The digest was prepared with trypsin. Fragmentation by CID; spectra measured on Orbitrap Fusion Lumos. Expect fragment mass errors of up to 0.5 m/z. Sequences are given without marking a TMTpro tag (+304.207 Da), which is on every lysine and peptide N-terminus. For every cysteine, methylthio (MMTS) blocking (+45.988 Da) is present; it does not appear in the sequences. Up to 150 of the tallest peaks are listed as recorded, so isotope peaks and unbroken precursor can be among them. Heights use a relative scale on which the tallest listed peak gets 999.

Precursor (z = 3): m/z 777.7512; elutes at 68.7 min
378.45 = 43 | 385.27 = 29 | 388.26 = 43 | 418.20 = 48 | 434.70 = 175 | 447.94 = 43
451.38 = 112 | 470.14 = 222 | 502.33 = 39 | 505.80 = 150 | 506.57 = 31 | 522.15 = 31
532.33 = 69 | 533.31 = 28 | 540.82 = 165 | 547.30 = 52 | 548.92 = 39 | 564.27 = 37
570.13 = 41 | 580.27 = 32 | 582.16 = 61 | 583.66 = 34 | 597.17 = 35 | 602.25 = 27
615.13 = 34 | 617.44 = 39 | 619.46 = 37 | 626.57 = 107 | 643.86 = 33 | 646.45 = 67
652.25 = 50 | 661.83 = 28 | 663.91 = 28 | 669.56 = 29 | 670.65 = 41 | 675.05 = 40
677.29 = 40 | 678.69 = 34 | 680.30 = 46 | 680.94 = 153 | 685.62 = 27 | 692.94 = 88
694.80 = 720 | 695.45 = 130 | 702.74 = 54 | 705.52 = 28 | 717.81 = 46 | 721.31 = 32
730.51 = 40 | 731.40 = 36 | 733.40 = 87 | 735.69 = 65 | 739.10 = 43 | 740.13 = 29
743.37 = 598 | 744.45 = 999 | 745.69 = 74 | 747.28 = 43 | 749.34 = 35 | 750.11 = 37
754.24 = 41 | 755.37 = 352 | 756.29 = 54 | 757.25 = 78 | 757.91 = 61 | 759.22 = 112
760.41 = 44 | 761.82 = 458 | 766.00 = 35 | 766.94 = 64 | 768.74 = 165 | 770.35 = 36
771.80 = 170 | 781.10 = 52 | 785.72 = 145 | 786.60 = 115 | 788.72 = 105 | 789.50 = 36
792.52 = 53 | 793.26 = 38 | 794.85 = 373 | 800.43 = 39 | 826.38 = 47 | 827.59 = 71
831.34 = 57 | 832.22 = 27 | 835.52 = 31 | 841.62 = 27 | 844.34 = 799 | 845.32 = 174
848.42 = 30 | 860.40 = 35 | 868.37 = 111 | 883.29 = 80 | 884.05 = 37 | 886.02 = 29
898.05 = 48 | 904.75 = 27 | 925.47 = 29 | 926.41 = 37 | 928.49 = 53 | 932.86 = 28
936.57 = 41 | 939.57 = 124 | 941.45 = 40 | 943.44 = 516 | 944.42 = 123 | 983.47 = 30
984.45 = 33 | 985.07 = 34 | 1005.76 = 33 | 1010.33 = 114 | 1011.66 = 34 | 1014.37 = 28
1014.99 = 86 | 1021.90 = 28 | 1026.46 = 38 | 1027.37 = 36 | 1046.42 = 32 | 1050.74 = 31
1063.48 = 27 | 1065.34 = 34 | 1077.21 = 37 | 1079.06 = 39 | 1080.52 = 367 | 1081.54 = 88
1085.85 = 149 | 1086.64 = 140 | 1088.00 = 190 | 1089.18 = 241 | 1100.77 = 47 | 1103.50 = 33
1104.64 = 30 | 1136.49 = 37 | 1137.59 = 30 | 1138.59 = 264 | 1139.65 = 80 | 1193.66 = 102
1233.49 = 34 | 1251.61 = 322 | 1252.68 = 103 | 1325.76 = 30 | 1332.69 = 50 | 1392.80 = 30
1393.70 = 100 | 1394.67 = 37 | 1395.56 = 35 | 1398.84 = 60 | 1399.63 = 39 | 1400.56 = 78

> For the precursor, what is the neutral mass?
Neutral mass = 3 × (m/z − 1.00728) = 2330.232 Da.

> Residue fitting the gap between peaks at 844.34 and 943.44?
The interval measures 99.10 and matches valine (V), residue mass 99.07.

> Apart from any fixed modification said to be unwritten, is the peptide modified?
No reportable modification.

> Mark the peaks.
y(4) (502.33), y(7) +PGS (743.37), y(8) +T (844.34), y(9) +V (943.44), y(10) +H (1080.52), y(10)++ (540.82), y(11) +L (1193.66), y(13) +AQ (1392.80), y(15)++ +LA (788.72), b(4) (755.37), b(5) +L (868.37), b(5)++ (434.70), b(6) +A (939.57), b(7)++ +A (505.80), b(8) +Q (1138.59), b(9) +L (1251.61), b(9)++ (626.57), b(10)++ +H (694.80), b(11)++ +V (744.45), b(12)++ +T (794.85), b(17)++ (1014.99), parent-H2O+++ (771.80), b(4) isotope (756.29), y(8) isotope (845.32), y(9) isotope (944.42), y(10) isotope (1081.54), b(8) isotope (1139.65), b(9) isotope (1252.68)

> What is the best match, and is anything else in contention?
1. TFSDLAAQLHVTPGSAQQR, secure

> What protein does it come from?
Bcl-2-like protein 2 (BCL2L2, Q92843), residues 60 to 78.